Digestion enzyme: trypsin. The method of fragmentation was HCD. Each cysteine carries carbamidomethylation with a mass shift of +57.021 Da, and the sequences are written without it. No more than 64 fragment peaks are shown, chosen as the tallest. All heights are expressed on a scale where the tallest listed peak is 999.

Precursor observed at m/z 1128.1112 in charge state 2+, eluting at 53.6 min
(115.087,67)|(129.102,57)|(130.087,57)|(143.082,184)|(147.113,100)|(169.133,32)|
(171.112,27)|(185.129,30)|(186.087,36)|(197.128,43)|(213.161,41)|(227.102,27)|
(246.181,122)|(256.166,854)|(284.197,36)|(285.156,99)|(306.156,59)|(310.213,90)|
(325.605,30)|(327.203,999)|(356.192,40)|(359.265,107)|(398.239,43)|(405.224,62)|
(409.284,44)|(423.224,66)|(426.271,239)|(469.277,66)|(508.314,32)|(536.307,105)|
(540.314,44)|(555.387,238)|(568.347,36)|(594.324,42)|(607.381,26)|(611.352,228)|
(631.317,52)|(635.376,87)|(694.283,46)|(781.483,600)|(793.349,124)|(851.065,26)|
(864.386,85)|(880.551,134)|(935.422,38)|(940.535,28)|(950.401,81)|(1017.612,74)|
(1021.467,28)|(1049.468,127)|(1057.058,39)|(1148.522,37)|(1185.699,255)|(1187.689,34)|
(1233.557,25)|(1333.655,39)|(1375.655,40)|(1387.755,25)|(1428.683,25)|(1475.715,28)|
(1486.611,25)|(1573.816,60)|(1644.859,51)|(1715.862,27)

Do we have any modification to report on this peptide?
Affirmative: carbamylation on the N-terminus.

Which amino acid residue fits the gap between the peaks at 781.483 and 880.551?
The separation is 99.068, consistent with valine (V) at residue mass 99.068.

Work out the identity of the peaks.
147.11: y1; 246.18: y2; 359.27: y3; 555.39: y5; 781.48: y7; 880.55: y8; 1017.61: y9; 1185.70: y11; 1387.76: y13; 1573.82: y15; 1644.86: y16; 1057.06: y21++; 143.08: b1; 256.17: b2; 327.20: b3; 426.27: b4; 540.31: b5; 611.35: b6; 1375.66: b14; 129.10: y1-H2O; 130.09: y1-NH3; 594.32: b6-NH3; 115.09: a1; 169.13: VP-CO internal; 171.11: AV internal; 185.13: LA internal; 186.09: NA internal; 197.13: VP internal; 213.16: VL internal; 227.10: PE internal; 284.20: LAV internal; 285.16: AVN internal; 306.16: PAH internal; 310.21: PVL internal; 356.19: AVNA internal; 398.24: LAVN internal; 405.22: PAHV internal; 409.28: PVLV internal; 423.22: VPEP internal; 536.31: PEPVL internal; 631.32: PAHVPE internal; 635.38: PEPVLV internal

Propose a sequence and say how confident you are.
{"(+43.01)-VLAVNAAGESDPAHVPEPVLVK": "confident"}

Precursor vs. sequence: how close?
The theoretical m/z is 1128.1051, which gives an error of +5.4 ppm.

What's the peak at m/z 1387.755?
Ion: y13. m/z: 1387.755. Corresponds to the last 13 residues (SDPAHVPEPVLVK), charge 1+.

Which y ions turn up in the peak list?
y1, y2, y3, y5, y7, y8, y9, y11, y13, y15, y16 and y21.